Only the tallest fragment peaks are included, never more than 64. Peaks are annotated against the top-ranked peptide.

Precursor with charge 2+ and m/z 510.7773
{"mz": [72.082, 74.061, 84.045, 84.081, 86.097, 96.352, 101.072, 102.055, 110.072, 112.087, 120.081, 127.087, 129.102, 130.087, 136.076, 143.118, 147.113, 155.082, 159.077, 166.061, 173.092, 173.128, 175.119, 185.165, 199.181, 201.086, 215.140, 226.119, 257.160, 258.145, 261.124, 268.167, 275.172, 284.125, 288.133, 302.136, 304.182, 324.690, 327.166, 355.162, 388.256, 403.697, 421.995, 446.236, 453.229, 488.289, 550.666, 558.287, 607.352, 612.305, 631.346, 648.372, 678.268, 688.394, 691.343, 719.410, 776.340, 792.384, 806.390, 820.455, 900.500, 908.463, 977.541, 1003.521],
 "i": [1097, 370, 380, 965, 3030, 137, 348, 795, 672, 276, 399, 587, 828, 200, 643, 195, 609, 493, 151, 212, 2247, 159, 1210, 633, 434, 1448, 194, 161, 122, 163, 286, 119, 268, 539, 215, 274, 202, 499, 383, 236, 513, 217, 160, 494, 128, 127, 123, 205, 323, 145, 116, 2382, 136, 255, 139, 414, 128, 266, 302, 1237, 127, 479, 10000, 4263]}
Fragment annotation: 147.113 [y1 +K]; 275.172 [y2 +Q]; 388.256 [y3 +L]; 648.372 [y5 +PY]; 324.690 [y5++]; 719.410 [y6 +A]; 820.455 [y7 +T]; 201.086 [b2 +AE]; 302.136 [b3 +T]; 129.102 [y1-H2O]; 130.087 [y1-NH3]; 257.160 [y2-H2O]; 258.145 [y2-NH3]; 631.346 [y5-NH3]; 284.125 [b3-H2O]; 355.162 [b4-H2O]; 173.092 [a2]; 74.061 [imm. T]; 84.045 [imm. E-H2O]; 84.081 [imm. K-NH3]; 86.097 [imm. L/I]; 101.072 [imm. Q]; 102.055 [imm. E]; 136.076 [imm. Y]
Peptide matches:
  AETAPYLQK, probability 90%
Modified residues: none | Chemical formula: C46H73N11O15 | Monoisotopic mass: 1019.5288 Da | Protein match: Putrescine--pyruvate aminotransferase (spuC, Q9I6J2) | Species: Pseudomonas aeruginosa

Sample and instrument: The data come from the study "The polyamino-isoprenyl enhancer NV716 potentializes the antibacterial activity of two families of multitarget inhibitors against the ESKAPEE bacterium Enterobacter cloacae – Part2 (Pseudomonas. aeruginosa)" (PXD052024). The sample was sourced from Pseudomonas aeruginosa BWHPSA046. Experimental condition: strain: PAO1; material: total cell lysate; extract: streptavidin enrichment of desthiobiotin-clicked proteins. The protease used was trypsin. Acquisition instrument: Q Exactive Plus. Note that fragments of known charge are reported as if singly charged.